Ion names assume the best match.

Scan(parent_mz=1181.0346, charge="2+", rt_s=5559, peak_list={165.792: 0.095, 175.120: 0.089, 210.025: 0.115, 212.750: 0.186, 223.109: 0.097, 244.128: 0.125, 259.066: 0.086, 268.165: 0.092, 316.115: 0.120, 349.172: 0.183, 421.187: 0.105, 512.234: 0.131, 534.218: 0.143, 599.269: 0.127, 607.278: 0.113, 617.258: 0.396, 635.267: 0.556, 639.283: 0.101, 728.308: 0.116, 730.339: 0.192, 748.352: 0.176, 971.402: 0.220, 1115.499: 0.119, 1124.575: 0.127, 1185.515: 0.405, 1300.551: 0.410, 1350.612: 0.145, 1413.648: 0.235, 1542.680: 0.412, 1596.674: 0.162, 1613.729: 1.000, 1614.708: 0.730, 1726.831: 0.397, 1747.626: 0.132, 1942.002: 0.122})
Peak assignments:
  349.172 y3+ +KDS
  512.234 y4+ +Y
  599.269 y5+ +S
  728.308 y6+ +E
  971.402 y8+ +NE
  1185.515 y10+ +TL
  1300.551 y11+ +D
  1413.648 y12+ +L
  1542.680 y13+ +E
  1613.729 y14+ +A
  635.267 b6+
  748.352 b7+ +I
  1596.674 y14-NH3+
  617.258 b6-H2O+
  730.339 b7-H2O+
  244.128 KD internal
  316.115 DEA internal
Best hit: TAFDEAIAELDTLNEESYKDS
Posterior probability: 99%
PTMs: none; Elemental formula: C101H153N23O42; Calculated monoisotopic mass: 2360.0543 Da; Precursor error: +0.1 ppm; Explained intensity: 62%; Backbone bonds with an ion: 11 of 20; Source protein: 14-3-3 protein beta/alpha (YWHAB, P31946); Location: 196-216; Organism: Homo sapiens; Precursor neutral mass: 2360.055 Da

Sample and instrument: Taxonomy: Homo sapiens. Recorded for this sample: material: lung tissue; clinical group: lung adenocarcinoma tumor; method: nanoLC-MS/MS, Q Exactive Plus, data-dependent, label-free. MS/MS fragmentation: HCD.